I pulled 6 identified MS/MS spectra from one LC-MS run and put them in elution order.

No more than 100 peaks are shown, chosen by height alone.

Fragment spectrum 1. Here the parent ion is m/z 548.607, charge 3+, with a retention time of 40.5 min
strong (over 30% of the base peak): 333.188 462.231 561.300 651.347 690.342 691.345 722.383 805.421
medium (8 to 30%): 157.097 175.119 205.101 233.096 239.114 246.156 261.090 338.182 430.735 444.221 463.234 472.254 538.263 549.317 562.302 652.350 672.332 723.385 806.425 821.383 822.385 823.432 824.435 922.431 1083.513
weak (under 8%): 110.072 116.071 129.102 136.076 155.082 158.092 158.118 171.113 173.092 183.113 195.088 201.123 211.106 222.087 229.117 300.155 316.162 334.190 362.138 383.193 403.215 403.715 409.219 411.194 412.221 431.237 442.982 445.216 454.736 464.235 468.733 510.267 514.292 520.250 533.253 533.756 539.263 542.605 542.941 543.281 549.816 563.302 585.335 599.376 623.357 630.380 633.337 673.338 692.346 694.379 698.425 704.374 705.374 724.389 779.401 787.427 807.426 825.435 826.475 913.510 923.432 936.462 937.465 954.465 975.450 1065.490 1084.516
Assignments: 175.119 y1 +R | 246.156 y2 +A | 333.188 y3 +S | 462.231 y4 +E | 561.300 y5 +V | 690.342 y6 +E | 821.383 y7 +M | 411.194 y7 2+ | 922.431 y8 +T | 239.114 b2 +TH | 338.182 b3 +V | 409.219 b4 +A | 538.263 b5 +E | 651.347 b6 +L | 722.383 b7 +A | 823.432 b8 +T | 412.221 b8 2+ | 954.465 b9 +M | 1083.513 b10 +E | 158.092 y1-NH3 | 316.162 y3-NH3 | 444.221 y4-H2O | 672.332 y6-H2O | 975.450 y9-H2O | 520.250 b5-H2O | 633.337 b6-H2O | 704.374 b7-H2O | 805.421 b8-H2O | 403.215 b8-H2O 2+ | 936.462 b9-H2O | 468.733 b9-H2O 2+ | 533.253 b10-H2O 2+ | 510.267 a5 | 542.605 p-H2O 3+ | 155.082 int AT-H2O | 171.113 int VA | 173.092 int AT | 201.123 int EV-CO | 205.101 int TM-CO | 211.106 int EV-H2O | 229.117 int EV | 233.096 int TM | 261.090 int ME | 300.155 int VAE | 362.138 int TME | 110.072 immonium H | 334.190 y3 isotope | 403.715 b8-H2O 2+ isotope | 463.234 y4 isotope | 464.235 y4 2nd isotope | 533.756 b10-H2O 2+ isotope | 539.263 b5 isotope | 542.941 p-H2O 3+ isotope | 562.302 y5 isotope | 563.302 y5 2nd isotope | 652.350 b6 isotope | 673.338 y6-H2O isotope | 691.345 y6 isotope | 692.346 y6 2nd isotope | 705.374 b7-H2O isotope | 723.385 b7 isotope | 724.389 b7 2nd isotope | 806.425 b8-H2O isotope | 807.426 b8-H2O 2nd isotope | 822.385 y7 isotope | 824.435 b8 isotope | 825.435 b8 2nd isotope | 923.432 y8 isotope | 937.465 b9-H2O isotope | 1084.516 b10 isotope
Hits:
- THVAELATMEVESAR [99%]
Explained intensity: 87%; Source protein: Sorting nexin-15 (SNX15, Q9NRS6)

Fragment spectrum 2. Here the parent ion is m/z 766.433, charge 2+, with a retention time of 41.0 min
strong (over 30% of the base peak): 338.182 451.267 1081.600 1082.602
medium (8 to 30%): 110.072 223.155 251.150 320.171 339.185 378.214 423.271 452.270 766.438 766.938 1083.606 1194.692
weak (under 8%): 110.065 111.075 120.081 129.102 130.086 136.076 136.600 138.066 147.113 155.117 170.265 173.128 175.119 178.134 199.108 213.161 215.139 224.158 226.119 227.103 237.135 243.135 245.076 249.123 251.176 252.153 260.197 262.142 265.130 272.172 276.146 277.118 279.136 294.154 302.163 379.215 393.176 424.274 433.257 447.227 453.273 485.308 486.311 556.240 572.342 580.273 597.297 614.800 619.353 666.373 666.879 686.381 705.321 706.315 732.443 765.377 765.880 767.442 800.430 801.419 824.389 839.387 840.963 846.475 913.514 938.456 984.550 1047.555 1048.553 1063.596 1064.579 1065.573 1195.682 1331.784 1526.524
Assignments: 147.113 y1 +K | 260.197 y2 +L | 485.308 y4 +PQ | 572.342 y5 +S | 686.381 y6 +N | 800.430 y7 +N | 913.514 y8 +L | 984.550 y9 +A | 1081.600 y10 +P | 1194.692 y11 +I | 666.373 y12 2+ +H | 338.182 b3 +TVH | 451.267 b4 +I | 619.353 b6 +PA | 732.443 b7 +L | 846.475 b8 +N | 1047.555 b10 +NS | 129.102 y1-H2O | 130.086 y1-NH3 | 1063.596 y10-H2O | 1064.579 y10-NH3 | 320.171 b3-H2O | 433.257 b4-H2O | 173.128 a2 | 423.271 a4 | 766.438 p 2+ | 223.155 int HI-CO | 226.119 int PQ | 237.135 int VH | 251.150 int HI | 597.297 int PALNNS | 110.072 immonium H | 111.075 immonium H isotope | 224.158 int HI-CO isotope | 252.153 int HI isotope | 339.185 b3 isotope | 424.274 a4 isotope | 452.270 b4 isotope | 453.273 b4 2nd isotope | 486.311 y4 isotope | 666.879 y12 2+ isotope | 766.938 p 2+ isotope | 767.442 p 2+ 2nd isotope | 1048.553 b10 isotope | 1065.573 y10-NH3 isotope | 1082.602 y10 isotope | 1083.606 y10 2nd isotope
Hits:
- TVHIPALNNSPQLK [99%]
Explained intensity: 90%; Source protein: Sorting nexin-15 (SNX15, Q9NRS6)

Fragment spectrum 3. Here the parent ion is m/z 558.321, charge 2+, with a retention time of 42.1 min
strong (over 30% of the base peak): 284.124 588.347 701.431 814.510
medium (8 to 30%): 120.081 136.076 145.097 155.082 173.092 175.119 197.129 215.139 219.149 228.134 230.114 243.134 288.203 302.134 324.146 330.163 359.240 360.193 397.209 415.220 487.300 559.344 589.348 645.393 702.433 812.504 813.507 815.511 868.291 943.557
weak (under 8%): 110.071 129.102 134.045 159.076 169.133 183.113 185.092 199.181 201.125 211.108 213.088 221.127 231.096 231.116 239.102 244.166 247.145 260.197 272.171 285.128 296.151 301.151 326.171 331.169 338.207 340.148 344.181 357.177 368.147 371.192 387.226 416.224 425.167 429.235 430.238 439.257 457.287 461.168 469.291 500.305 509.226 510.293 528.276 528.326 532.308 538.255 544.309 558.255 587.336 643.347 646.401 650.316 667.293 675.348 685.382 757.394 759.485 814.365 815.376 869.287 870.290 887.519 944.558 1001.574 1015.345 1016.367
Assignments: 175.119 y1 +R | 288.203 y2 +L | 359.240 y3 +A | 487.300 y4 +Q | 588.347 y5 +T | 701.431 y6 +I | 814.510 y7 +L | 943.557 y8 +E | 173.092 b2 +AT | 302.134 b3 +E | 415.220 b4 +L | 469.291 y4-H2O | 155.082 b2-H2O | 284.124 b3-H2O | 397.209 b4-H2O | 510.293 b5-H2O | 145.097 a2 | 387.226 a4 | 197.129 int IT-H2O | 213.088 int TE-H2O | 215.139 int IT | 230.114 int TQ | 231.096 int TE | 243.134 int EL | 301.151 int TQA | 326.171 int TEL-H2O | 344.181 int TEL | 231.116 int TQ isotope | 285.128 b3-H2O isotope | 416.224 b4 isotope | 589.348 y5 isotope | 702.433 y6 isotope | 815.511 y7 isotope | 944.558 y8 isotope
Hits:
- ATELITQALR [90%]
Explained intensity: 63%; Source protein: Sorting nexin-15 (SNX15, Q9NRS6)

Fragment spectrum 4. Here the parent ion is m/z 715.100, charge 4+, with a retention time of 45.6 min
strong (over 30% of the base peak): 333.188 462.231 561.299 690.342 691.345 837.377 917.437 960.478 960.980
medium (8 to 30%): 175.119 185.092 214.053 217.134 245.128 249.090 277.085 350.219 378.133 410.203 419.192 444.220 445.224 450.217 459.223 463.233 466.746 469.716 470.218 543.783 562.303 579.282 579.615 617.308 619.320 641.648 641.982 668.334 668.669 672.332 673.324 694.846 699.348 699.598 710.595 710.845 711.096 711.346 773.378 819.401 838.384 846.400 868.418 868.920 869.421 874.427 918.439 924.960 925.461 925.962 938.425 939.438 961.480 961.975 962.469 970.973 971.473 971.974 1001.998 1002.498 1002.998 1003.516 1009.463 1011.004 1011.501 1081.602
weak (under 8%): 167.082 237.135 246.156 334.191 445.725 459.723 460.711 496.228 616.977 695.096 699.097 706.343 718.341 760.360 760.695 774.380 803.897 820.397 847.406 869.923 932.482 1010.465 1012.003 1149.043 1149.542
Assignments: 175.119 y1 +R | 246.156 y2 +A | 333.188 y3 +S | 462.231 y4 +E | 561.299 y5 +V | 690.342 y6 +E | 837.377 y7 +M(+15.99) | 419.192 y7 2+ | 938.425 y8 +T | 469.716 y8 2+ | 1009.463 y9 +A | 970.973 y18 2+ | 245.128 b2 +PF | 718.341 b6 | 846.400 b8 +GA | 917.437 b9 +A | 459.223 b9 2+ | 803.897 b16 2+ | 868.418 b17 2+ +E | 579.282 b17 3+ | 924.960 b18 2+ +L | 616.977 b18 3+ | 960.478 b19 2+ +A | 1011.004 b20 2+ +T | 1149.043 b22 2+ +M(+15.99)E | 444.220 y4-H2O | 672.332 y6-H2O | 773.378 y7-CH4SO | 874.427 y8-CH4SO | 460.711 y8-H2O 2+ | 496.228 y9-H2O 2+ | 450.217 b9-H2O 2+ | 1001.998 b20-H2O 2+ | 217.134 a2 | 699.097 p-CH4SO 4+ | 710.595 p-H2O 4+ | 710.845 p-NH3 4+ | 167.082 int PS-H2O | 185.092 int PS | 237.135 int HV | 249.090 int TM(+15.99) | 277.085 int M(+15.99)E | 378.133 int TM(+15.99)E | 619.320 int PSPTHV | 334.191 y3 isotope | 459.723 b9 2+ isotope | 463.233 y4 isotope | 470.218 y8 2+ isotope | 562.303 y5 isotope | 579.615 b17 3+ isotope | 617.308 b18 3+ isotope | 691.345 y6 isotope | 699.348 p-CH4SO 4+ isotope | 699.598 p-CH4SO 4+ 2nd isotope | 711.096 p-NH3 4+ isotope | 711.346 p-NH3 4+ 2nd isotope | 774.380 y7-CH4SO isotope | 838.384 y7 isotope | 847.406 b8 isotope | 868.920 b17 2+ isotope | 869.421 b17 2+ 2nd isotope | 869.923 b17 2+ 3rd isotope | 918.439 b9 isotope | 925.461 b18 2+ isotope | 925.962 b18 2+ 2nd isotope | 960.980 b19 2+ isotope | 961.480 b19 2+ 2nd isotope | 961.975 b19 2+ 3rd isotope | 971.473 y18 2+ isotope | 971.974 y18 2+ 2nd isotope | 1002.498 b20-H2O 2+ isotope | 1002.998 b20-H2O 2+ 2nd isotope | 1010.465 y9 isotope | 1011.501 b20 2+ isotope | 1012.003 b20 2+ 2nd isotope | 1149.542 b22 2+ isotope
Hits:
- PFSKEEGAAPSPTHVAELATM(+15.99)EVESAR [99%]
Explained intensity: 86%; Source protein: Sorting nexin-15 (SNX15, Q9NRS6)

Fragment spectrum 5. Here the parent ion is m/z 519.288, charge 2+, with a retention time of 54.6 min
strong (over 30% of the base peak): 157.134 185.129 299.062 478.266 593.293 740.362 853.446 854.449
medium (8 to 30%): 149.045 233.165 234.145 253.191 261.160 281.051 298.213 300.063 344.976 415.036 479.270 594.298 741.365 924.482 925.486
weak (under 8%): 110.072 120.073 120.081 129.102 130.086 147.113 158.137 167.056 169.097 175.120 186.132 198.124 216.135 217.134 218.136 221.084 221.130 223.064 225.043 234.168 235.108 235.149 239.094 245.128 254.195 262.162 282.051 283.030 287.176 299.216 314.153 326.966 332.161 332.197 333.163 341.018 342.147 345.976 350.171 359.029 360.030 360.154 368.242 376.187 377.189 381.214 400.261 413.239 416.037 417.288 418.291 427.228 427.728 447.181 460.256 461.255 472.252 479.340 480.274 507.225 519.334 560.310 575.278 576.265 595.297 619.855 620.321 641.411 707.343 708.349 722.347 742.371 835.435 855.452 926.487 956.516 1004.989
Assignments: 147.113 y1 +K | 234.145 y2 +S | 381.214 y3 +F | 478.266 y4 +P | 593.293 y5 +D | 740.362 y6 +F | 853.446 y7 +L | 427.228 y7 2+ | 924.482 y8 +A | 185.129 b2 +LA | 298.213 b3 +L | 560.310 b5 +FD | 129.102 y1-H2O | 130.086 y1-NH3 | 216.135 y2-H2O | 460.256 y4-H2O | 575.278 y5-H2O | 576.265 y5-NH3 | 722.347 y6-H2O | 835.435 y7-H2O | 157.134 a2 | 217.134 int PF-CO | 233.165 int LF-CO | 235.108 int FS | 245.128 int PF | 261.160 int LF | 314.153 int PFS-H2O | 332.161 int PFS | 332.197 int ALF | 360.154 int FDP | 376.187 int LFD | 507.225 int FDPF | 120.081 immonium F | 158.137 a2 isotope | 186.132 b2 isotope | 218.136 int PF-CO isotope | 234.168 int LF-CO isotope | 235.149 y2 isotope | 262.162 int LF isotope | 299.216 b3 isotope | 333.163 int PFS isotope | 377.189 int LFD isotope | 427.728 y7 2+ isotope | 461.255 y4-H2O isotope | 479.270 y4 isotope | 480.274 y4 2nd isotope | 594.298 y5 isotope | 595.297 y5 2nd isotope | 741.365 y6 isotope | 742.371 y6 2nd isotope | 854.449 y7 isotope | 855.452 y7 2nd isotope | 925.486 y8 isotope | 926.487 y8 2nd isotope
Hits:
- LALFDPFSK [99%]
Explained intensity: 77%; Source protein: Sorting nexin-15 (SNX15, Q9NRS6)

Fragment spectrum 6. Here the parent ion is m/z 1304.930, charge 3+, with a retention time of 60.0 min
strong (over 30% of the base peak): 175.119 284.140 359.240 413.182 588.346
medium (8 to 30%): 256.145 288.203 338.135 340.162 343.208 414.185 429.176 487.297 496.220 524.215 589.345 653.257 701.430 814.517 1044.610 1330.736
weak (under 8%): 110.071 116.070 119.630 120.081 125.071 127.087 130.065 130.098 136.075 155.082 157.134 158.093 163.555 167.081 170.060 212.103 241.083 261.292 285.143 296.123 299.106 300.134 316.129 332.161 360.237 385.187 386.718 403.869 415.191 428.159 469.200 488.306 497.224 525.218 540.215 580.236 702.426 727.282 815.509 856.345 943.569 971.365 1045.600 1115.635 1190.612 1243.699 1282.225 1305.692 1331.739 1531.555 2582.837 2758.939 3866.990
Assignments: 175.119 y1 +R | 288.203 y2 +L | 359.240 y3 +A | 487.297 y4 +Q | 588.346 y5 +T | 701.430 y6 +I | 814.517 y7 +L | 943.569 y8 +E | 1044.610 y9 +T | 1115.635 y10 +A | 1243.699 y11 +Q | 1330.736 y12 +S | 158.093 y1-NH3 | 241.083 b2-NH3 | 338.135 b3-NH3 | 524.215 b4-NH3 | 653.257 b5-NH3 | 127.087 int PG-CO | 155.082 int PG | 212.103 int PGG | 256.145 int PW-CO | 284.140 int PW | 316.129 int WE | 332.161 int PAY | 340.162 int PGGQ | 413.182 int EPW | 136.075 immonium Y | 285.143 int PW isotope | 414.185 int EPW isotope | 415.191 int EPW 2nd isotope | 488.306 y4 isotope | 525.218 b4-NH3 isotope | 589.345 y5 isotope | 1331.739 y12 isotope
Hits:
- QEPWEPGGQEEEEDGEGGPTPAYLSQATELITQALR [90%]
Explained intensity: 74%; Source protein: Sorting nexin-15 (SNX15, Q9NRS6)

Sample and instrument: The biological material was derived from Homo sapiens. For these spectra the fragmentation method was HCD.